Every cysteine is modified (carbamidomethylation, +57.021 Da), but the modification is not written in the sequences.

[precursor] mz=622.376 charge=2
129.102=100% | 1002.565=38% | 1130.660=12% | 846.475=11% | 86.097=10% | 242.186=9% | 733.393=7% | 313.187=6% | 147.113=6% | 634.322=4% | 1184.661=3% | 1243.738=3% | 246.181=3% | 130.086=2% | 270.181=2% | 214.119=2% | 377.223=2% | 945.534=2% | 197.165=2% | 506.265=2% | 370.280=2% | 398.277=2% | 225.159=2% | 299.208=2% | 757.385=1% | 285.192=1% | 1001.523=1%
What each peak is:
| m/z | ion |
|---|---|
| 129.102 | y1-H2O |
| 1002.565 | y9 |
| 1130.660 | y10 |
| 846.475 | y7 |
| 86.097 | Imm-L/I |
| 242.186 | b2 |
| 733.393 | y6 |
| 147.113 | y1 |
| 634.322 | y5 |
| 1243.738 | precursor |
| 246.181 | y2 |
| 130.086 | y1-NH3 |
| 270.181 | int(GVL) |
| 377.223 | y3 |
| 506.265 | y4 |
| 370.280 | a4 |
| 398.277 | b4 |
| 225.159 | b2-NH3 |
| 299.208 | b3 |
| 285.192 | int(KGV) |
Best hit: IKGVLVQEMVK (0.99)
Bonds covered: 10 of 10; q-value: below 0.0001; Organism: Nitrososphaera viennensis; Neutral mass: 1242.737 Da; Order not fixed by the main ion series: none

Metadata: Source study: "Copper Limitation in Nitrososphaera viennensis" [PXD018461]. Organism of origin: Nitrososphaera viennensis EN76. The enzyme used for digestion was trypsin. Acquired on Q Exactive Plus. Where isotope peaks gave a fragment's charge, it was converted to its singly charged m/z.